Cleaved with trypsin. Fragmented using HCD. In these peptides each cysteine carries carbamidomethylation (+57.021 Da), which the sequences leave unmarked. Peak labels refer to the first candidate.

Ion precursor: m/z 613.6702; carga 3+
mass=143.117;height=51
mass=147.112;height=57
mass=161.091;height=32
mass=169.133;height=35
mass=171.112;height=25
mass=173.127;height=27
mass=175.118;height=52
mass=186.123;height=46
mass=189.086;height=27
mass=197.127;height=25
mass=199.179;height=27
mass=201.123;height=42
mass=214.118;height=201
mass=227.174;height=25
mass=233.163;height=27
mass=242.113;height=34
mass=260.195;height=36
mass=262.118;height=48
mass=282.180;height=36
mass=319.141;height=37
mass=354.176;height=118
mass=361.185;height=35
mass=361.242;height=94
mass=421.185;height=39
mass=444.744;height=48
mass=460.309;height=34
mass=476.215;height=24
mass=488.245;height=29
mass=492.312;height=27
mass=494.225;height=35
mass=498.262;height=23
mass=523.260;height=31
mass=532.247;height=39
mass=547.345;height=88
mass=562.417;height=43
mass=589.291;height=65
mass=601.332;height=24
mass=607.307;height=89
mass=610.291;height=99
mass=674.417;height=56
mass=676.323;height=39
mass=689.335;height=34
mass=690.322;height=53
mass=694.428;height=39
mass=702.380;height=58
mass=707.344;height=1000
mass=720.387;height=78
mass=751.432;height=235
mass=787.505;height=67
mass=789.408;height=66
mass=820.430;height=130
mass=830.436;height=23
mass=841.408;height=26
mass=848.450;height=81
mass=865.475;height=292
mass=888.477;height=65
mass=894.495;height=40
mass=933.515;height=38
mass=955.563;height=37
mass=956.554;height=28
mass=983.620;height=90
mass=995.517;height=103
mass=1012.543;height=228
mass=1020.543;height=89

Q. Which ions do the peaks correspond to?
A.
ion	m/z
y1 +R	175.118
y4 +NSF	523.260
y5 +S	610.291
y6 +P	707.344
y6++	354.176
y7 +I	820.430
y8 +L	933.515
y9 +S	1020.543
b2 +TS	189.086
b5 +AAY	494.225
b6 +L	607.307
b7 +L	720.387
y6-H2O	689.335
y6-NH3	690.322
b3-H2O	242.113
b5-H2O	476.215
b6-H2O	589.291
b7-H2O	702.380
b9-H2O	888.477
a2	161.091
internal SL-CO	173.127
internal LL-CO	199.179
internal SL	201.123
internal LL	227.174

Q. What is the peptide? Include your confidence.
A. TSAAYLLVSLIPSNSFR - 99%

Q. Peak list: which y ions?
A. y1, y4, y5, y6, y7, y8 and y9.

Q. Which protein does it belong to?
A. Ubiquitin carboxyl-terminal hydrolase 34 (USP34, Q70CQ2), residues 2682 to 2698.

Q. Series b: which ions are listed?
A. b2, b5, b6 and b7.